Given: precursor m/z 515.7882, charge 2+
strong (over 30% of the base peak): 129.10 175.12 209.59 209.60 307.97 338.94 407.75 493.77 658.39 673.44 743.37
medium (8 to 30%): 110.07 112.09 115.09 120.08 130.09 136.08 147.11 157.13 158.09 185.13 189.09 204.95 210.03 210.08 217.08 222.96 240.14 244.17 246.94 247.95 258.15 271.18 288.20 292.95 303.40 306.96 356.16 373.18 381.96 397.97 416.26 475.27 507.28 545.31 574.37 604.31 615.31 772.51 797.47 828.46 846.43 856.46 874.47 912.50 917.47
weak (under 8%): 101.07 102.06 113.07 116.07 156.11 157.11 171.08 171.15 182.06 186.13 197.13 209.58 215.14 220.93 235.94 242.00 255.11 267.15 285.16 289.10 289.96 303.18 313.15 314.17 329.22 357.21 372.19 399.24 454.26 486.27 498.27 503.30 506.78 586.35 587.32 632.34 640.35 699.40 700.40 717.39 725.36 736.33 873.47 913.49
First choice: TDRLEQLR
Confidence in the match: confident
Mods: none | Calculated monoisotopic mass: 1029.5567 Da | Explained intensity: 37% | Backbone bonds with an ion: 6 of 7
Ions assigned: 175.12 y(1), 288.20 y(2), 416.26 y(3), 545.31 y(4), 658.39 y(5), 407.75 y(6)++, 217.08 b(2), 373.18 b(3), 486.27 b(4), 615.31 b(5), 743.37 b(6), 372.19 b(6)++, 856.46 b(7), 157.11 y(1)-H2O, 158.09 y(1)-NH3, 271.18 y(2)-NH3, 399.24 y(3)-NH3, 797.47 y(6)-NH3, 912.50 y(7)-NH3, 356.16 b(3)-NH3, 725.36 b(6)-H2O, 189.09 a(2), 587.32 a(5), 828.46 a(7), 506.78 precursor-H2O++, 507.28 precursor-NH3++, 101.07 Imm-Q, 102.06 Imm-E, 112.09 Imm-R-NH3

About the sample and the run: The sample was obtained from Drosophila melanogaster. Proteins were digested with trypsin. The technique used to fragment the peptides was HCD.